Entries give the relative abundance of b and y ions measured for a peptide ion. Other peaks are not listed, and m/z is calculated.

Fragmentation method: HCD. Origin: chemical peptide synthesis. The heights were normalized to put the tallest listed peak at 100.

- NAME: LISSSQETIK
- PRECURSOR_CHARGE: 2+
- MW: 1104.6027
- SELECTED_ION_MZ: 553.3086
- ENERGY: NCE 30
mz	abundance	ion
879.442	100	y8
792.410	71	y7
705.378	44	y6
227.175	31	b2
618.346	28	y5
147.113	19	y1
314.207	7	b3
260.197	6	y2

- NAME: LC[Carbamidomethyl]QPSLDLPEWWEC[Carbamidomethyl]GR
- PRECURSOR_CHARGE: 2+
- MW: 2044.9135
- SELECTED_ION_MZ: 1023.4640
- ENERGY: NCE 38
mz	abundance	ion
1119.468	100	y8
1232.552	72	y9
274.122	61	b2
893.372	35	y6
392.171	29	y3
175.119	26	y1
707.293	26	y5
1644.748	21	y13
521.214	18	y4
402.181	13	b3
1347.579	13	y10
1022.415	5	y7
232.140	5	y2

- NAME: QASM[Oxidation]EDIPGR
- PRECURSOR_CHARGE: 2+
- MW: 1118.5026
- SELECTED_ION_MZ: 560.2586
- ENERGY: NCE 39
mz	abundance	ion
329.193	100	y3
442.277	84	y4
686.347	28	y6
557.304	26	y5
175.119	26	y1
200.103	10	b2
232.140	9	y2
920.414	6	y8
833.382	2	y7
991.451	2	y9
287.135	1	b3

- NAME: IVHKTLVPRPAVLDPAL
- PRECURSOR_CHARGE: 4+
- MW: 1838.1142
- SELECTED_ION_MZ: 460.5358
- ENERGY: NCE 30
mz	abundance	ion
770.472	100	b14++
132.102	79	y1
656.417	66	b12++
396.261	27	b7++
606.882	24	b11++
712.959	21	b13++
350.219	21	b3
513.984	16	b14+++
478.314	15	b4
579.361	10	b5
791.514	9	b7
213.160	7	b2
203.139	6	y2
437.947	5	b12+++
692.445	5	b6
546.335	4	b15+++
522.837	2	b9++
346.726	2	b6++
300.192	1	y3
444.787	1	b8++

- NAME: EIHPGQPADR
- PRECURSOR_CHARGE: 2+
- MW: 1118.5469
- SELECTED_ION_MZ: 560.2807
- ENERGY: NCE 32
mz	abundance	ion
175.119	100	y1
380.193	93	b3
458.236	49	y4
370.688	24	y7++
439.217	17	y8++
290.146	4	y2

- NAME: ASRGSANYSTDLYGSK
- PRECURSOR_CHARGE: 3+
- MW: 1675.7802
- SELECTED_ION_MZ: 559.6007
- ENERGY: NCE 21
mz	abundance	ion
783.388	100	y7
870.420	83	y8
644.311	79	b7
404.191	55	b8++
682.341	47	y6
447.707	37	b9++
807.374	31	b8
435.714	20	y8++
392.198	19	y7++
517.245	18	y9++
567.314	18	y5
322.659	17	b7++
454.230	16	y4
530.268	14	b6
291.166	14	y3
555.744	13	b11++
1033.484	12	y9
612.286	9	b12++
894.406	7	b9
459.231	4	b5
147.113	4	y1
574.267	4	y10++
234.145	3	y2
1110.481	3	b11

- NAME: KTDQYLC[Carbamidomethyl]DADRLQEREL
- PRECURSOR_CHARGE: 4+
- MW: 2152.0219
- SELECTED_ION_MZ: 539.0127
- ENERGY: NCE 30
mz	abundance	ion
702.830	100	y11++
622.815	51	y10++
636.299	37	b5
565.302	24	y9++
473.235	15	b4
529.783	11	y8++
759.372	11	y12++
749.383	10	b6
468.889	8	y11+++
472.270	7	y7++
132.102	6	y1
456.207	5	b11+++
417.246	2	y3
318.653	2	b5++
506.584	2	y12+++
546.288	1	y4
674.347	1	y5
345.177	1	b3
230.150	1	b2
375.195	1	b6++
787.431	1	y6
173.092	1	b3++

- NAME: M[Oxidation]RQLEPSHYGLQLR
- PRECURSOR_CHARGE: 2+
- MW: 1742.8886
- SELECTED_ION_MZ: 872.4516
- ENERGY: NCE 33
mz	abundance	ion
1070.574	100	y9
175.119	52	y1
674.329	31	b5
798.934	24	y13++
1440.759	22	y12
586.367	14	y5
1199.617	14	y10
749.430	14	y6
1312.701	12	y11
535.791	10	y9++
728.854	9	b12++
304.144	9	b2
886.489	8	y7
720.883	7	y12++
288.203	6	y2
608.282	6	b10++
498.240	5	b8++

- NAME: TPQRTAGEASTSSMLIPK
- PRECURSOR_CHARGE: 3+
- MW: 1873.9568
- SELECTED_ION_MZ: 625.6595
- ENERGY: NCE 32
mz	abundance	ion
244.166	100	y2
841.416	29	b8
775.438	29	y7
421.212	28	b8++
912.453	21	b9
876.486	18	y8
963.518	18	y9
456.730	17	b9++
688.406	14	y6
147.113	12	y1
712.374	11	b7
357.250	9	y3
500.246	8	b10++
655.352	8	b6
999.485	7	b10
199.108	7	b2
356.690	7	b7++
601.374	6	y5
1034.555	3	y10
483.267	3	b4
470.334	3	y4
838.935	3	y16++
637.802	3	b13++
594.286	3	b12++
703.322	3	b14++
584.315	2	b5

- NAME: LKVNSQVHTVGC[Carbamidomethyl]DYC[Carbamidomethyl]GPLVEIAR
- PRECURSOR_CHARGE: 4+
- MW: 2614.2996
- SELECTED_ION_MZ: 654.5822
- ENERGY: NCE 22
mz	abundance	ion
719.859	100	b13++
801.391	75	b14++
909.917	66	b16++
854.509	61	y8
399.248	61	y7++
797.488	47	y7
587.351	44	y5
488.283	38	y4
427.758	33	y8++
881.406	31	b15++
507.774	28	y9++
1014.540	20	y9
1014.985	13	b18++
639.298	11	b17+++
359.240	11	y3
480.242	11	b13+++
662.346	10	b12++
534.596	9	b14+++
700.435	9	y6
710.015	7	b19+++
676.992	7	b18+++
606.947	6	b16+++
246.156	6	y2
175.119	6	y1
294.179	6	y5++
792.047	5	y21+++
582.330	5	b11++
587.940	5	b15+++
646.819	4	y11++
553.819	3	b10++